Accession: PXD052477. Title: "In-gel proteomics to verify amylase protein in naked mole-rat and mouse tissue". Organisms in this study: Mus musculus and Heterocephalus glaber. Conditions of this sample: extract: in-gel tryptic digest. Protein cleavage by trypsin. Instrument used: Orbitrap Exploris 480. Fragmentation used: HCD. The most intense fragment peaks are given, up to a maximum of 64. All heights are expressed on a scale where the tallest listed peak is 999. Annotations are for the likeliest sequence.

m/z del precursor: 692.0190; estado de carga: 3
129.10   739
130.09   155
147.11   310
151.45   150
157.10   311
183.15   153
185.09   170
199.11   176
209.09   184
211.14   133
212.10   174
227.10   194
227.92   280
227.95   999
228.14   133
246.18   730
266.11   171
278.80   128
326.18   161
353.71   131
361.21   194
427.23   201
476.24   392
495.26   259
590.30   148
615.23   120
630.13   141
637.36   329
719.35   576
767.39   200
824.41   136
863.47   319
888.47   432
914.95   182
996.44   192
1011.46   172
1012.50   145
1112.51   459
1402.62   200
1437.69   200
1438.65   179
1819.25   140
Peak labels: y1 (147.11), y2 (246.18), y3 (361.21), y4 (476.24), y6 (767.39), y8 (1011.46), y9 (1112.51), y12 (1437.69), y12++ (719.35), y14++ (824.41), y15++ (888.47), b2 (185.09), b4 (427.23), b6 (637.36), b8 (863.47), b16++ (914.95), y1-H2O (129.10), y1-NH3 (130.09), a2 (157.10), int. PL-CO (183.15), int. PE-CO (199.11), int. PE-H2O (209.09), int. PL (211.14), int. PN (212.10), int. PE (227.10), int. PEV (326.18)
Peptide: SPNKPLPEVTDEYKN[+0.9840]DVK [confident, 99%]
Mods: deamidation on N15
Precursor mass error: +4.1 ppm
Share of listed intensity explained: 68%
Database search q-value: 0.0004
Order not shown by the fragments: S1-P2, P5-L6, P7-E8, D11-E12, Y13-K14